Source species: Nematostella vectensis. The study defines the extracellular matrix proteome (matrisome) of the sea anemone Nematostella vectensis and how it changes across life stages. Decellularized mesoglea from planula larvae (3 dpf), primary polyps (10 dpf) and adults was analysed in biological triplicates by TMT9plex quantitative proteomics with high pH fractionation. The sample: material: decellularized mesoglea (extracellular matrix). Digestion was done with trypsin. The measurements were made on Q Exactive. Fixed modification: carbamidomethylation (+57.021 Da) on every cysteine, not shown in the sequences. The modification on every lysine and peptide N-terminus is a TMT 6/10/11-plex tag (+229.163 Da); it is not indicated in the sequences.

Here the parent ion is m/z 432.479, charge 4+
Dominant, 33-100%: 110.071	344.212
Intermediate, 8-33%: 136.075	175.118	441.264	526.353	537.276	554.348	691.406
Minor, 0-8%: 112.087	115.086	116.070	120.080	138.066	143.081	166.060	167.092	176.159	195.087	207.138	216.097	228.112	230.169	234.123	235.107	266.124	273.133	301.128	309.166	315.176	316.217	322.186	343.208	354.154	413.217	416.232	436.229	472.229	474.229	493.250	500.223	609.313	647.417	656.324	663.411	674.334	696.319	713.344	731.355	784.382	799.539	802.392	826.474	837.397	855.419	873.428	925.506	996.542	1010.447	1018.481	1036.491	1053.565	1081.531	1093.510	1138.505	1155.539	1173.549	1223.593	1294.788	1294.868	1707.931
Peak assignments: 110.071 (Imm-H) | 112.087 (Imm-R-NH3) | 115.086 (internal-AA-CO) | 120.080 (Imm-F) | 136.075 (Imm-Y) | 143.081 (internal-AA) | 167.092 (internal-GH-CO) | 175.118 (y1) | 195.087 (internal-GH) | 216.097 (internal-TN) | 230.169 (intact tag) | 235.107 (internal-YA) | 266.124 (internal-AGH) | 273.133 (internal-HY-CO) | 301.128 (internal-HY) | 316.217 (a1) | 322.186 (y2) | 344.212 (b1) | 436.229 (y3) | 441.264 (b2) | 500.223 (internal-HTNF) | 526.353 (a3) | 537.276 (y4) | 554.348 (b3) | 656.324 (y5-H2O) | 663.411 (a4) | 674.334 (y5) | 691.406 (b4) | 713.344 (y6-H2O) | 731.355 (y6) | 784.382 (y7-H2O) | 802.392 (y7) | 855.419 (y8-H2O) | 873.428 (y8) | 925.506 (b6) | 996.542 (b7) | 1018.481 (y9-H2O) | 1036.491 (y9) | 1053.565 (b8) | 1155.539 (y10-H2O) | 1173.549 (y10)
Ranked matches:
* NPLHYAAGHTNFR, confident
PTMs: only the fixed ones
Chemical formula: C75[13C]4H116N23[15N]O20
Calculated monoisotopic mass: 1725.8902 Da
Cleavages seen: 12 of 12
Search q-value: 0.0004
Protein's organism: Nematostella vectensis
Residues the ladder does not order: none